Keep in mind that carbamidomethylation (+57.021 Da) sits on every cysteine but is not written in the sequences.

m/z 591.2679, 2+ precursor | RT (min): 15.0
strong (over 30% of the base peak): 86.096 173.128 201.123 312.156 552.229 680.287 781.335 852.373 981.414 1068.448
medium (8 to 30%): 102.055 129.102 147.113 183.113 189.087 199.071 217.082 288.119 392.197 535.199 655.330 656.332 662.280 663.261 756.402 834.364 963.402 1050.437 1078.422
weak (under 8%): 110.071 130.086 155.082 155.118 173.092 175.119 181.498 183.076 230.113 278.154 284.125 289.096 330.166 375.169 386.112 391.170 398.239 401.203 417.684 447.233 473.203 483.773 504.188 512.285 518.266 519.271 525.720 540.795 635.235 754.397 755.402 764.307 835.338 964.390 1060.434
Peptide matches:
#1 LSEATQCNMK [near certain]
Modifications: only the fixed ones
Calculated monoisotopic mass: 1180.5216 Da
Mass error: -0.3 ppm
Share of listed intensity explained: 84%
Bond coverage: 9 of 9
Precursor neutral mass: 1180.521 Da
Peak labels:
147.113	y1 +K
278.154	y2 +M
392.197	y3 +N
552.229	y4 +C
680.287	y5 +Q
781.335	y6 +T
391.170	y6(2+)
852.373	y7 +A
981.414	y8 +E
1068.448	y9 +S
201.123	b2 +LS
330.166	b3 +E
401.203	b4 +A
129.102	y1-H2O
130.086	y1-NH3
375.169	y3-NH3
535.199	y4-NH3
663.261	y5-NH3
764.307	y6-NH3
834.364	y7-H2O
835.338	y7-NH3
417.684	y7-H2O(2+)
963.402	y8-H2O
964.390	y8-NH3
1050.437	y9-H2O
525.720	y9-H2O(2+)
183.113	b2-H2O
312.156	b3-H2O
173.128	a2
155.082	int AT-H2O
173.092	int AT
189.087	int SE-CO
199.071	int SE-H2O
217.082	int SE
230.113	int TQ
288.119	int SEA
289.096	int QC
504.188	int TQCN
86.096	immonium L/I
102.055	immonium E
Further peaks fit a co-eluting peptide: TGGPIVHAASGGR [z=2] - y1 175.119, y5 447.233, y6 518.266, y7 655.330, y8 754.397

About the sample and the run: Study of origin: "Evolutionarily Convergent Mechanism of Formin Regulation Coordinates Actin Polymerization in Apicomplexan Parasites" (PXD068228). The biological source of the sample is Toxoplasma gondii ME49. Conditions of this sample: strain: ME49; extract: in-gel tryptic digest. The protease used was trypsin. The spectra were recorded on Orbitrap Eclipse.